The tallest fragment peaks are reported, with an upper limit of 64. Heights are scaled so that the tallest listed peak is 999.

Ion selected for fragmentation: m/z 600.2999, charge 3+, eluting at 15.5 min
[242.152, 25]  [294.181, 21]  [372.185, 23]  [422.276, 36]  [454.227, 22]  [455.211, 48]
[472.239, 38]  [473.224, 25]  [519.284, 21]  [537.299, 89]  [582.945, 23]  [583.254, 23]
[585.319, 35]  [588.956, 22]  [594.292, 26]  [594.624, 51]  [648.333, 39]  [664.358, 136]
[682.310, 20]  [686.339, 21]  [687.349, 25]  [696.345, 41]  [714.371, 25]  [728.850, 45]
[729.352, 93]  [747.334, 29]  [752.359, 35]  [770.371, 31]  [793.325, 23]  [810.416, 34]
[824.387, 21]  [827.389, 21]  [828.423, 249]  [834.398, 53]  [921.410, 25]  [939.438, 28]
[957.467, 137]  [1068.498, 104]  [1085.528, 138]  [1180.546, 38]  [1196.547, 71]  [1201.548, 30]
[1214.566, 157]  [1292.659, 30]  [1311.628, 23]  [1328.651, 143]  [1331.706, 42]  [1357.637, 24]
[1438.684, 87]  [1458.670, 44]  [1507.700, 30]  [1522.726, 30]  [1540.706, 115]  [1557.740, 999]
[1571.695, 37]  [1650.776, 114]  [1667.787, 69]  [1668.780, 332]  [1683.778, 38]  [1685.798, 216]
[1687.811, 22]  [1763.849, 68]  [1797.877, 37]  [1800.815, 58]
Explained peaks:
294.18	y2 +FK
422.28	y3 +K
537.30	y4 +D
828.42	y6 +YQ
957.47	y7 +E
1085.53	y8 +Q
1214.57	y9 +E
728.85	y11²⁺ +EL
1557.74	y12 +T
1685.80	y13 +Q
242.15	b2 +LQ
472.24	b4 +TE
585.32	b5 +L
714.37	b6 +E
648.33	y5-NH3
810.42	y6-H2O
1068.50	y8-NH3
1196.55	y9-H2O
1438.68	y11-H2O
1540.71	y12-NH3
770.37	y12-H2O²⁺
1667.79	y13-H2O
1668.78	y13-NH3
834.40	y13-H2O²⁺
454.23	b4-H2O
455.21	b4-NH3
594.29	precursor-H2O³⁺
594.62	precursor-NH3³⁺
372.19	internal QDK
473.22	internal TELE
Top candidate: LQTELEQEYQDKFK - 0.99
PTMs: none | Calculated monoisotopic mass: 1797.8785 Da | Precursor error: -0.3 ppm | Intensity explained: 70% | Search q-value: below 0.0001 | Order not shown by the fragments: Y9-Q10, F13-K14

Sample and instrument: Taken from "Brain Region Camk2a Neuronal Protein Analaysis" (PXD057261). Organism of origin: Mus musculus. Conditions of this sample: extract: BONCAT-labelled protein enrichment (DBCO beads). The protease here was trypsin. Instrument of acquisition: timsTOF Pro.